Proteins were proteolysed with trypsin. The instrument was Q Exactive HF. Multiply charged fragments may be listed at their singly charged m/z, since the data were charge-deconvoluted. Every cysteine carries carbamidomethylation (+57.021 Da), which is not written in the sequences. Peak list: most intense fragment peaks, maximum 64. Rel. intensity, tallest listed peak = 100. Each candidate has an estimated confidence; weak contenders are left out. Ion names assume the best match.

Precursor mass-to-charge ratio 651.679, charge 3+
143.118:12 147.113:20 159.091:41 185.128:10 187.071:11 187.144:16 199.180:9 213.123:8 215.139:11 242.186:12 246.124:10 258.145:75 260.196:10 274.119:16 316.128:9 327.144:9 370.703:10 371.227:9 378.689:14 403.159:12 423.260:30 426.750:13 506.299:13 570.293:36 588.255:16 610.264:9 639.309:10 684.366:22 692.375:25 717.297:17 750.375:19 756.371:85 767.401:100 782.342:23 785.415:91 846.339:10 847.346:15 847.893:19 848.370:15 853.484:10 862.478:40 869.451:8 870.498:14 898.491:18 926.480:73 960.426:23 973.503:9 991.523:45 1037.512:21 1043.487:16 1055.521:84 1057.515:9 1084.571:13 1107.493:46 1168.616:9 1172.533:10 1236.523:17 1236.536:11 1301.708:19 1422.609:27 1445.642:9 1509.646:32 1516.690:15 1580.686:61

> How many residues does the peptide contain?
The peptide is 16 residues long.

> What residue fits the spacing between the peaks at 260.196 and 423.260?
With a residue mass of 163.063, tyrosine (Y) matches the gap of 163.064.

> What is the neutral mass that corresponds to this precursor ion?
1952.015 Da, found by subtracting 1.00728 from the m/z and multiplying the difference by 3.

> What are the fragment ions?
147.113,y1
159.091,immonium W
187.071,int GE
187.144,int TI-CO
215.139,int TI
242.186,b2
260.196,y2
378.689,y5 2+
423.260,y3
506.299,y4-CH4SO
570.293,y4
610.264,int LWM[Oxidation]Y
684.366,b6
692.375,b12 2+
756.371,y5
767.401,b7-H2O
785.415,b7
862.478,y7-CH4SO
869.451,y6
870.498,a8
898.491,b8
926.480,y7
991.523,y8-CH4SO
1037.512,y8-H2O
1055.521,y8
1084.571,b10
1168.616,y9

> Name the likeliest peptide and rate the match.
LKGEQQTIEGLWM[Oxidation]YLK (confidence 99%)

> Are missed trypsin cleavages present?
No cut occurred after K2, so the count is 1.

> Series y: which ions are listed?
y1, y2, y3, y4, y5, y6, y7, y8 and y9.

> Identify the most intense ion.
m/z 767.401 is labelled b7-H2O, which refers to the first 7 residues (LKGEQQT), charge 1+ after loss of water.

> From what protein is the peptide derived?
Probable phosphoinositide phosphatase SAC9 (SAC9, Q7XZU0), residues 393 to 408 (shared; other genes: 4).